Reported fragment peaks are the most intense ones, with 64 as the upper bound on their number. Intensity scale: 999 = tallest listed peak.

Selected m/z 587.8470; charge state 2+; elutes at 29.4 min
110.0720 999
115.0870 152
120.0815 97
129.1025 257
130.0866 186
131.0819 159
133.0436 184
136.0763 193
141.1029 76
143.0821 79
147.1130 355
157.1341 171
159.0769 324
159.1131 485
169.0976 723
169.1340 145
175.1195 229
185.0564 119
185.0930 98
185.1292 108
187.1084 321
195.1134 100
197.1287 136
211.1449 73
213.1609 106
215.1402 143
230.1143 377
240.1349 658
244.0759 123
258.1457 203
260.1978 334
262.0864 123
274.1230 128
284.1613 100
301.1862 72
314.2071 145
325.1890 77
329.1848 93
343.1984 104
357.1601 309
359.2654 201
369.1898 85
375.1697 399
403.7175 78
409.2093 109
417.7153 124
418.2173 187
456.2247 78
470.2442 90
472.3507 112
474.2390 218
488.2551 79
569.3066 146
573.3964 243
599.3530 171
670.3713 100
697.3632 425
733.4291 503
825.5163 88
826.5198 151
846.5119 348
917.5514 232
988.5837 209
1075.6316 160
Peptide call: VSAALC[+57.0215]TLVLK
Confidence: 99%
Mods: carbamidomethylation on C6 | Monoisotopic mass: 1173.6791 Da | Error: +0.3 ppm | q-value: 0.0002
Annotation: 115.0870 is int(AA-28); 129.1025 is y1-18; 130.0866 is y1-17; 131.0819 is int(SA-28); 133.0436 is C(cam) immonium; 143.0821 is int(AA); 147.1130 is y1; 157.1341 is int(AL-28); 159.0769 is int(SA); 159.1131 is a2; 169.0976 is b2-18; 185.1292 is int(AL); 187.1084 is b2; 197.1287 is int(TL-18); 213.1609 is int(LV); 215.1402 is int(TL); 230.1143 is int(SAA); 240.1349 is b3-18; 244.0759 is int(C[+57.0215]T-18); 258.1457 is b3; 260.1978 is y2; 262.0864 is int(C[+57.0215]T); 274.1230 is int(LC[+57.0215]); 301.1862 is a4; 314.2071 is int(TLV); 329.1848 is b4; 343.1984 is int(SAAL); 357.1601 is int(LC[+57.0215]T-18); 359.2654 is y3; 375.1697 is int(LC[+57.0215]T); 472.3507 is y4; 474.2390 is int(C[+57.0215]TLV); 488.2551 is int(LC[+57.0215]TL); 573.3964 is y5; 733.4291 is y6; 846.5119 is y7; 917.5514 is y8; 988.5837 is y9
Likely also present: RPDSLQHVLLPVLDR, 3+, precursor 586.67. Ions: 175.1195 is y1; 369.1898 is b3; 456.2247 is b4; 569.3066 is b5; 599.3530 is y5; 697.3632 is b6; 825.5163 is y7

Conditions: Digest: trypsin. MS2 spectra: HCD, acquired on Q Exactive.